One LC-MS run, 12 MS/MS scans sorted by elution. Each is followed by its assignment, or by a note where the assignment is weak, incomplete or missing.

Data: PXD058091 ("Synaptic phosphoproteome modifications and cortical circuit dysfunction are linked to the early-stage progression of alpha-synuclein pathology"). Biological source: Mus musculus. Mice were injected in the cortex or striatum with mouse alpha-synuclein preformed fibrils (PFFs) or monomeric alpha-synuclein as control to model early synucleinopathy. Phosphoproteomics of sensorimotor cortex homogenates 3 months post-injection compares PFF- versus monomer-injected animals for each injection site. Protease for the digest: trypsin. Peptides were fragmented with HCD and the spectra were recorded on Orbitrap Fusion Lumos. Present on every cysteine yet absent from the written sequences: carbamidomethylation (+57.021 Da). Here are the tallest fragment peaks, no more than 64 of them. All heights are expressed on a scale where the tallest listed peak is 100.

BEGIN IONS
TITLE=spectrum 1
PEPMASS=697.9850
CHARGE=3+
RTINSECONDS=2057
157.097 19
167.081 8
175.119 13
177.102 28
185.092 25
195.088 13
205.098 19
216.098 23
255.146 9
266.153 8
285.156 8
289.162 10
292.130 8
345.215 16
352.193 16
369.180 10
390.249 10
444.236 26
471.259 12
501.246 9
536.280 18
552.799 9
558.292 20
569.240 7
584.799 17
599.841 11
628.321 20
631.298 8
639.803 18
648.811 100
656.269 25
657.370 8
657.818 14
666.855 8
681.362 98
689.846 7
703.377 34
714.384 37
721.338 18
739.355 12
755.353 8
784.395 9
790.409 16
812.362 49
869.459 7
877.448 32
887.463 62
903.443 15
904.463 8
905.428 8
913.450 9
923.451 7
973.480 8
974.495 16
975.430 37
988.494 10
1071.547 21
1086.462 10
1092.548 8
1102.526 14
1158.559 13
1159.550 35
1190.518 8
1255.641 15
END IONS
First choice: MGPSSS(+79.97)PIPSPSPSPTDSKR
Probability: 0.60
Also possible: MGPSS(+79.97)SPIPSPSPSPTDSKR (confidence 0.20); MGPS(+79.97)SSPIPSPSPSPTDSKR (confidence 0.20)
Ion assignments under the best match:
y1: 175.119
y3: 390.249
y6: 703.377
y6++: 352.193
y7: 790.409
y8: 887.463
y8++: 444.236
y9: 974.495
y10: 1071.547
y10++: 536.280
y12: 1255.641
y12++: 628.321
y8-H2O: 869.459
b8-H3PO4: 739.355
int(PSPS): 369.180

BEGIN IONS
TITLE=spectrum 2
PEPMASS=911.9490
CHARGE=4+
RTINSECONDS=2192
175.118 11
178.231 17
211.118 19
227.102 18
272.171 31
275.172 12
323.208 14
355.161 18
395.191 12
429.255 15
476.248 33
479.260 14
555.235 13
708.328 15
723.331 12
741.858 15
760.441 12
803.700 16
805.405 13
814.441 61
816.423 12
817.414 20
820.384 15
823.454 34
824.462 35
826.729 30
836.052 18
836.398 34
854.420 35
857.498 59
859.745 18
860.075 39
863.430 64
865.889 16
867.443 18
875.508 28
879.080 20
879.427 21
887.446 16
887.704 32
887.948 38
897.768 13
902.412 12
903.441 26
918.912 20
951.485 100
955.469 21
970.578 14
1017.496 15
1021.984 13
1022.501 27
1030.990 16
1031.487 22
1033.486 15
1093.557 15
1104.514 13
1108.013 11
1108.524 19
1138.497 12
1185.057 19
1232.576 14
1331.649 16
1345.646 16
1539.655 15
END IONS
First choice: ARPSSPSTTWHRPASPCPSPGPGHALPPKPPS(+79.97)PR
Probability: 0.90
Ion assignments:
y1: 175.118
y2: 272.171
y8: 955.469
b19++: 1030.990
b21++: 1108.013
b23++: 1185.057
b24+++: 836.052
b25+++: 859.745
b26++: 1345.646
y7-H3PO4: 760.441
y8-H3PO4: 857.498
y8-H3PO4++: 429.255
y9-H3PO4: 970.578
y25-H3PO4++: 1331.649
b2-NH3: 211.118
b9-H2O: 867.443
b19-H2O++: 1021.984
p-H3PO4++++: 887.446
int(PPK): 323.208
b25+++ iso1: 860.075
p-H3PO4++++ iso1: 887.704
p-H3PO4++++ iso2: 887.948
b19++ iso1: 1031.487
b21++ iso1: 1108.524

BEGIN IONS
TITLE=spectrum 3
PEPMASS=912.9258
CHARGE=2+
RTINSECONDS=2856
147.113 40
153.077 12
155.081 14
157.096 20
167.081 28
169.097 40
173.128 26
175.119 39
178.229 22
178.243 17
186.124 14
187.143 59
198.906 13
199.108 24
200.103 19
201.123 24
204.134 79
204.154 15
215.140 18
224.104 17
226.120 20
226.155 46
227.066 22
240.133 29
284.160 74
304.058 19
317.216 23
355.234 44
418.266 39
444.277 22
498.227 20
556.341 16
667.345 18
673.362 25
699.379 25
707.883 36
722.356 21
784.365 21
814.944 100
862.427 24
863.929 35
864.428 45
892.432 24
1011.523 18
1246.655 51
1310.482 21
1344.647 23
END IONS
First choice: TIS(+79.97)VSGST(+79.97)AKDTVTIGK
Probability: 0.20
Also possible: TIS(+79.97)VSGSTAKDT(+79.97)VTIGK (confidence 0.20); TIS(+79.97)VSGS(+79.97)TAKDTVTIGK (confidence 0.15); TIS(+79.97)VS(+79.97)GSTAKDTVTIGK (confidence 0.10); another sequence or form (confidence 0.35)
Ion assignments under the best match:
y1: 147.113
y2: 204.134
y3: 317.216
y4: 418.266
y13: 1344.647
y14++: 722.356
b2: 215.140
y2-H2O: 186.124
y13-H3PO4: 1246.655
y14-H3PO4++: 673.362
b3-H3PO4: 284.160
a2: 187.143
p-H3PO4++: 863.929
p-H3PO4++ iso1: 864.428

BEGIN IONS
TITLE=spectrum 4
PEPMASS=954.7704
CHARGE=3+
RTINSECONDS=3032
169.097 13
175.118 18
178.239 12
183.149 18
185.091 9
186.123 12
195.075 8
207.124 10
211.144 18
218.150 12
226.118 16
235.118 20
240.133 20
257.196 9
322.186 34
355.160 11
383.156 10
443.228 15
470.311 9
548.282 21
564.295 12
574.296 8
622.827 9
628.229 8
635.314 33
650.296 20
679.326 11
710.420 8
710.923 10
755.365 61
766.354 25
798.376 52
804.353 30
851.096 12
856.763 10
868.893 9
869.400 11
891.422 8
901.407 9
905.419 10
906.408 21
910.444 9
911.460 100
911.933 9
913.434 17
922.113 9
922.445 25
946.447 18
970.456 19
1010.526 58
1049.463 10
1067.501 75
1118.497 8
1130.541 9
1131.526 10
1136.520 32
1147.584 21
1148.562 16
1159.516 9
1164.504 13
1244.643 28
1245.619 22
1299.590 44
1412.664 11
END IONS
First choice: KKNVTES(+79.97)SSFSGGDNPHVLYSPEFR
Probability: 0.20
Also possible: KKNVTESS(+79.97)SFSGGDNPHVLYSPEFR (confidence 0.20); KKNVTESSS(+79.97)FSGGDNPHVLYSPEFR (confidence 0.15); KKNVTESSSFS(+79.97)GGDNPHVLYSPEFR (confidence 0.15); another sequence or form (confidence 0.30)
Ion assignments under the best match:
y1: 175.118
y2: 322.186
y3++: 226.118
y4: 548.282
y5: 635.314
y6: 798.376
y7: 911.460
y8: 1010.526
y9: 1147.584
y9++: 574.296
y10: 1244.643
y10++: 622.827
b2: 257.196
b3++: 186.123
b4: 470.311
p-H3PO4+++: 922.113
p-H3PO4+++ iso1: 922.445

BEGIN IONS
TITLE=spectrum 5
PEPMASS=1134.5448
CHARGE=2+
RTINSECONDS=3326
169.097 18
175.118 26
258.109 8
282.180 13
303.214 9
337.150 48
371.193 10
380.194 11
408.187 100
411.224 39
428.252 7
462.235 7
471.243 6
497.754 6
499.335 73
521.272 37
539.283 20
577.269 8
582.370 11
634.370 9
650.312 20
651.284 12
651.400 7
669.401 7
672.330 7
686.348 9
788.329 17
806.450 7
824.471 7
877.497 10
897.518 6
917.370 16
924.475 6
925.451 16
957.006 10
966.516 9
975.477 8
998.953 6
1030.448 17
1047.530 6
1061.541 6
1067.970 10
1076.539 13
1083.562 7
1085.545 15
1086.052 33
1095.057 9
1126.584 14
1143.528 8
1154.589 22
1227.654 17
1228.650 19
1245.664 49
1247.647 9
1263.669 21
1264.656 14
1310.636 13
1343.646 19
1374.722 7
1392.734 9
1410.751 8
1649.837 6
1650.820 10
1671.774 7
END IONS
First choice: (-17.03)-QQPALEQFPEAAAHST(+79.97)PVKR
Probability: 0.95
Also possible: (-17.03)-QQPALEQFPEAAAHS(+79.97)TPVKR (confidence 0.05)
Ion assignments under the best match:
y1: 175.118
y2: 303.214
y4: 499.335
y8: 975.477
y12: 1343.646
y12++: 672.330
b3: 337.150
b4: 408.187
b5: 521.272
b6: 650.312
y5-H3PO4: 582.370
y6-H3PO4: 669.401
y8-H3PO4: 877.497
y12-H3PO4: 1245.664
y13-H3PO4: 1392.734
y15-H3PO4: 1649.837
b16-H3PO4: 1671.774
a4: 380.194
int(PA): 169.097
int(EQ): 258.109
int(PAL): 282.180
int(LEQ): 371.193
int(PALE): 411.224
int(PALEQ): 539.283
int(PEAAAH): 577.269
int(PALEQF): 686.348

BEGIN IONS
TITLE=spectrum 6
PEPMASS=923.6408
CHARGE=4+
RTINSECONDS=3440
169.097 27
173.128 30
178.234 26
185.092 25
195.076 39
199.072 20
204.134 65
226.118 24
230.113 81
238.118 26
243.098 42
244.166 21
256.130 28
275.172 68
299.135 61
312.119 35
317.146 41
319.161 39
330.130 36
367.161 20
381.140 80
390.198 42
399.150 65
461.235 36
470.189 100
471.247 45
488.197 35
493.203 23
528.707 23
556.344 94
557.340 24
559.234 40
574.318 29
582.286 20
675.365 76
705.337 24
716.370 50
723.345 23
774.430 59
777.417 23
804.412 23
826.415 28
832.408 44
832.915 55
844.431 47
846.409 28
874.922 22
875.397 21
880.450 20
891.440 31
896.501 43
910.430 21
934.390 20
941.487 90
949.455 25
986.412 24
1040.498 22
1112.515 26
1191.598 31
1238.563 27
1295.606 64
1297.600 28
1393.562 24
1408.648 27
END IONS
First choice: (+42.01)-AESSAATQS(+79.97)PSVSSSSSGAEPSALGGGGGS(+79.97)PGACPALGAK
Probability: 0.65
Also possible: another sequence or form (confidence 0.35)
Ion assignments:
y3: 275.172
y6: 556.344
y7: 716.370
y9: 844.431
y10: 941.487
y10++: 471.247
b2: 243.098
b3: 330.130
b5: 488.197
b6: 559.234
y16-H3PO4: 1295.606
y20-H3PO4++: 832.408
b3-H2O: 312.119
b4-H2O: 399.150
b5-H2O: 470.189
int(PGA): 226.118
int(SAA): 230.113
int(PSA-H2O): 238.118
int(PSA): 256.130
int(SSAA): 317.146
y20-H3PO4++ iso1: 832.915

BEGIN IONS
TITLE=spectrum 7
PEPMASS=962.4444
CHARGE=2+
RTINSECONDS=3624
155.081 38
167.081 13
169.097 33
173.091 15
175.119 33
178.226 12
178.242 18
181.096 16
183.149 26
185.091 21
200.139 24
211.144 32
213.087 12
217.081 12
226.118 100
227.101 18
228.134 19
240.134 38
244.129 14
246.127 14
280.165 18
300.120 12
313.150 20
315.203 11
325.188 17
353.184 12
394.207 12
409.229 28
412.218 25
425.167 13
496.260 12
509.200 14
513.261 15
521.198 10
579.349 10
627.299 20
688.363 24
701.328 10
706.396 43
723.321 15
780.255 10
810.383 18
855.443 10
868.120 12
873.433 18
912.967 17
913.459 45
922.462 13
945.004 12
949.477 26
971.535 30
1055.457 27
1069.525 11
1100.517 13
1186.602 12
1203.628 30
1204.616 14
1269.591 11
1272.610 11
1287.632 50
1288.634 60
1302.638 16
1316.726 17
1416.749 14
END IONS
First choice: SPQVLYS(+79.97)PVS(+79.97)PLSPHR
Probability: 0.95
Ion assignments:
y1: 175.119
y3: 409.229
y4: 496.260
y6: 706.396
y9: 1069.525
b2: 185.091
b3: 313.150
b4: 412.218
b6: 688.363
y9-H3PO4: 971.535
b2-H2O: 167.081
b4-H2O: 394.207
p-H3PO4++: 913.459
int(PQV): 325.188

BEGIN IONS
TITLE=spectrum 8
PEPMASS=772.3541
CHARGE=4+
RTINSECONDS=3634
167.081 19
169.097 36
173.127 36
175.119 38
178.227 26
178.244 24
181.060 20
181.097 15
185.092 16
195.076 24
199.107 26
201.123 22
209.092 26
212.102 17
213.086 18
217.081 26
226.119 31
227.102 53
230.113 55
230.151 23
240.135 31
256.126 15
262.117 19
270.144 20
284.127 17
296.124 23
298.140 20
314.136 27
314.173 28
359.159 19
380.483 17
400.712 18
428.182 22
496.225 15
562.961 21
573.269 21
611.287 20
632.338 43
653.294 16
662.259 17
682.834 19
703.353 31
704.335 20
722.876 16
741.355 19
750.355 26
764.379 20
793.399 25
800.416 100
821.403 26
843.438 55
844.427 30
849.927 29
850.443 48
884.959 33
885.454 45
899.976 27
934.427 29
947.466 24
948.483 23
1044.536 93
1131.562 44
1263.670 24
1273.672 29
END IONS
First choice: TQSESETQESLT(+79.97)PSEVTKPFPPSDASVK
Probability: 0.80
Also possible: TQSESETQES(+79.97)LTPSEVTKPFPPSDASVK (confidence 0.05); another sequence or form (confidence 0.15)
Ion assignments under the best match:
y7: 703.353
y8: 800.416
y8++: 400.712
y9: 947.466
y10: 1044.536
y12: 1273.672
y16++: 843.438
b2: 230.113
b6: 662.259
y17-H3PO4++: 884.959
b2-H2O: 212.102
b2-NH3: 213.086
b4-H2O: 428.182
int(PSE-H2O): 296.124
int(PSE): 314.136
y17-H3PO4++ iso1: 885.454

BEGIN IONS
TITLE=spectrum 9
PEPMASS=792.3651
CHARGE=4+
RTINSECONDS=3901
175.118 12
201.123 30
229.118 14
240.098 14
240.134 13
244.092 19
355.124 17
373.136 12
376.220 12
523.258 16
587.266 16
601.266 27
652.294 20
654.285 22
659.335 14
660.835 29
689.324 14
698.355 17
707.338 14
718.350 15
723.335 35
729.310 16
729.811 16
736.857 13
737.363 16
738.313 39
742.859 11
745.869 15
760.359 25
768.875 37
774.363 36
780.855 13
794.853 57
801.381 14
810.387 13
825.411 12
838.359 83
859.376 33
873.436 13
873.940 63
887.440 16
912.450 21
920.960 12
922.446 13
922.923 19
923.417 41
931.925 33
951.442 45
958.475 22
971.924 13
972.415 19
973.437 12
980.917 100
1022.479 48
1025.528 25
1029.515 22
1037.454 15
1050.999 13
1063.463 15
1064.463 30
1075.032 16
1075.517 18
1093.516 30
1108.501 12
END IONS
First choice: KKSEPSS(+79.97)PDHGSSAIEQDLAALDAEM(+15.99)TQK
Probability: 0.55
Also possible: KKS(+79.97)EPSSPDHGSSAIEQDLAALDAEM(+15.99)TQK (confidence 0.20); KKSEPS(+79.97)SPDHGSSAIEQDLAALDAEM(+15.99)TQK (confidence 0.20)
Ion assignments under the best match:
y3: 376.220
y4: 523.258
y5: 652.294
y6: 723.335
y7: 838.359
y8: 951.442
y9: 1022.479
y10: 1093.516
b14++: 738.313
b15++: 794.853
b16++: 859.376
b17++: 923.417
b18++: 980.917
b18+++: 654.285
b19++: 1037.454
b21++: 1108.501
y6-CH4SO: 659.335
y7-CH4SO: 774.363
y10-CH4SO: 1029.515
y14-H2O++: 780.855
b10-H3PO4: 1075.517
b14-H3PO4++: 689.324
b14-H2O++: 729.310
b14-NH3++: 729.811
b15-H3PO4++: 745.869
b16-H3PO4++: 810.387
b18-H3PO4++: 931.925
b18-H2O++: 971.924
b18-NH3++: 972.415
b20-NH3++: 1064.463
int(DL-CO): 201.123
int(DL): 229.118
int(QD): 244.092
int(EQD-H2O): 355.124
int(EQD): 373.136

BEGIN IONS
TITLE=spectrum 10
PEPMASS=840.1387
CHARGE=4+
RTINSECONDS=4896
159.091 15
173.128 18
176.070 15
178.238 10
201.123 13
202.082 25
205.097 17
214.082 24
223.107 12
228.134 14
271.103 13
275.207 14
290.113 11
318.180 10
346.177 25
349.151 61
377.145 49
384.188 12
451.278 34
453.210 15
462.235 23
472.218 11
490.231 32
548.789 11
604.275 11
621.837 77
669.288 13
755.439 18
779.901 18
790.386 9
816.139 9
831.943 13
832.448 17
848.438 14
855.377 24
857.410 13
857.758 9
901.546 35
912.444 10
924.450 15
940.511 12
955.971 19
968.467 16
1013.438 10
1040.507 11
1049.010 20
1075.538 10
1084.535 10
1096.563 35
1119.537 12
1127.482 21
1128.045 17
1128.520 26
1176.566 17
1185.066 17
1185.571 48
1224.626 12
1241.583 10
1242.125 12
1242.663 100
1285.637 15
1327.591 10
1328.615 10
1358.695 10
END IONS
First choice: SGS(+79.97)YLNSSINSAWSEHSLDPEDIRDELKK
Probability: 0.45
Also possible: S(+79.97)GSYLNSSINSAWSEHSLDPEDIRDELKK (confidence 0.35); another sequence or form (confidence 0.20)
Ion assignments under the best match:
y2: 275.207
y7: 901.546
y7++: 451.278
y10: 1242.663
y10++: 621.837
y16++: 955.971
y17++: 1049.010
y18++: 1084.535
y19++: 1128.045
y20++: 1185.066
y20+++: 790.386
y17-NH3++: 1040.507
y18-H2O++: 1075.538
y19-NH3++: 1119.537
y20-NH3++: 1176.566
b3-H3PO4: 214.082
b4-H3PO4: 377.145
b5-H3PO4: 490.231
b6-H3PO4: 604.275
int(SI-CO): 173.128
int(SI): 201.123
int(NS): 202.082
int(LN): 228.134
int(HSLD): 453.210
W immonium: 159.091

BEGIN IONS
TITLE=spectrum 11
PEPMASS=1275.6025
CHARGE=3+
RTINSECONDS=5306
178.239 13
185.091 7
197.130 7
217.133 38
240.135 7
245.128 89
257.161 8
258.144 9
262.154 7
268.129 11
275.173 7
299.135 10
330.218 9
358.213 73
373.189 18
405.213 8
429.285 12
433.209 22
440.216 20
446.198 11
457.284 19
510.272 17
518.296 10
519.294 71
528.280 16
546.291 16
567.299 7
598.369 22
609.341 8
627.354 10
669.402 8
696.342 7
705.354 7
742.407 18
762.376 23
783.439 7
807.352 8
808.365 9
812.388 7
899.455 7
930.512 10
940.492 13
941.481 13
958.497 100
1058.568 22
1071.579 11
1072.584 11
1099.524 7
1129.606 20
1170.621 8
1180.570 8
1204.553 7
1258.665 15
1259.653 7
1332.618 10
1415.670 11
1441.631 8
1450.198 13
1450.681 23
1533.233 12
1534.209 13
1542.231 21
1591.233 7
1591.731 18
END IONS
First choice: STPFIVPSSPTEQGGRKDEPMDMS(+79.97)VIPVGGEPFQK
Probability: 0.65
Also possible: STPFIVPSS(+79.97)PTEQGGRKDEPMDMSVIPVGGEPFQK (confidence 0.15); STPFIVPS(+79.97)SPTEQGGRKDEPMDMSVIPVGGEPFQK (confidence 0.05); another sequence or form (confidence 0.15)
Ion assignments under the best match:
y2: 275.173
y4: 519.294
y6: 705.354
y7: 762.376
y9: 958.497
y10: 1071.579
b4: 433.209
b5: 546.291
b7: 742.407
y2-H2O: 257.161
y3-NH3: 405.213
y9-H2O: 940.492
y9-NH3: 941.481
y13-H2O: 1450.681
b3-H2O: 268.129
b5-H2O: 528.280
b6-H2O: 627.354
a3: 258.144
a5: 518.296
int(PFI): 358.213
int(PFQ): 373.189
int(PVGGE): 440.216
y10 iso1: 1072.584

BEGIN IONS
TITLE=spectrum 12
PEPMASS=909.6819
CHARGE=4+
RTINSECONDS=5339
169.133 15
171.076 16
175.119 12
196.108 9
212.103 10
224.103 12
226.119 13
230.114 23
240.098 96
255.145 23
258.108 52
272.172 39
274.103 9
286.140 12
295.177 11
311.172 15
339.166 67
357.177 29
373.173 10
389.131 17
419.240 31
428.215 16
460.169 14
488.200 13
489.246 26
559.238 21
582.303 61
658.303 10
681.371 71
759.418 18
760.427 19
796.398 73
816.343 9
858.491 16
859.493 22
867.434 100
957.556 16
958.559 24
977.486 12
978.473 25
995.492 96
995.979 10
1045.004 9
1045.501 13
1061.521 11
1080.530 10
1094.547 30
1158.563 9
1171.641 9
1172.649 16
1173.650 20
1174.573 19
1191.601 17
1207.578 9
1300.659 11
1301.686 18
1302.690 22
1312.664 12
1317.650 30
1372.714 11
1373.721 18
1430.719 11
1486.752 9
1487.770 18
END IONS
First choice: (+42.01)-AGSVADSDAVVKLDDGHLNNSLGS(+79.97)PVQADVYFPR
Probability: 0.85
Also possible: (+42.01)-AGSVADSDAVVKLDDGHLNNS(+79.97)LGSPVQADVYFPR (confidence 0.10); (+42.01)-AGSVADS(+79.97)DAVVKLDDGHLNNSLGSPVQADVYFPR (confidence 0.05)
Ion assignments under the best match:
y1: 175.119
y2: 272.172
y3: 419.240
y4: 582.303
y5: 681.371
y6: 796.398
y7: 867.434
y8: 995.492
b2: 171.076
b3: 258.108
b4: 357.177
b5: 428.215
b9: 816.343
y2-NH3: 255.145
y8-H2O: 977.486
y8-NH3: 978.473
y8-H2O++: 489.246
y12-H3PO4: 1317.650
b3-H2O: 240.098
b4-H2O: 339.166
b21-H2O++: 1045.501
a3: 230.114
int(ADS): 274.103
int(VAD): 286.140
int(SVAD): 373.173
int(ADSD): 389.131